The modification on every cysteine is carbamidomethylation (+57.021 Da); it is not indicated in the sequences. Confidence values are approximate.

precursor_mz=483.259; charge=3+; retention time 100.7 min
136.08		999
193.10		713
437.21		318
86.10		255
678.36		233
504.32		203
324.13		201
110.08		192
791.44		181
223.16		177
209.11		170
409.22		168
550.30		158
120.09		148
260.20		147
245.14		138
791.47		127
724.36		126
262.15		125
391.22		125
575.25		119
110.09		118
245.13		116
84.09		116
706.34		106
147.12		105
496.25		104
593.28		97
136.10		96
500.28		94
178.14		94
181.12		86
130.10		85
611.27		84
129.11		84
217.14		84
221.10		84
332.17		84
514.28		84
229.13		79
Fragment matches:
147.12,y1
260.20,y2
504.32,y4
678.36,y6
791.47,y7
500.28,y9^2+
221.10,b2
193.10,a2
324.13,DAH internal
409.22,AHIS internal
437.21,LDAH internal
Candidate: GYLDAHISSPFLK (confidence 0.99)
Modified residues: none
Backbone bonds with an ion: 7 of 12
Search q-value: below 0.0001
Taxon: Helicobacter pylori
Measured neutral mass: 1446.755 Da
Order not shown by the fragments: G1-Y2, L3-D4, A5-H6, P10-F11

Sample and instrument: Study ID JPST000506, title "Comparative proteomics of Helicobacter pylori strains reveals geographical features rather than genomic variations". Sample conditions: organism: Helicobacter pylori. Proteolysis: trypsin.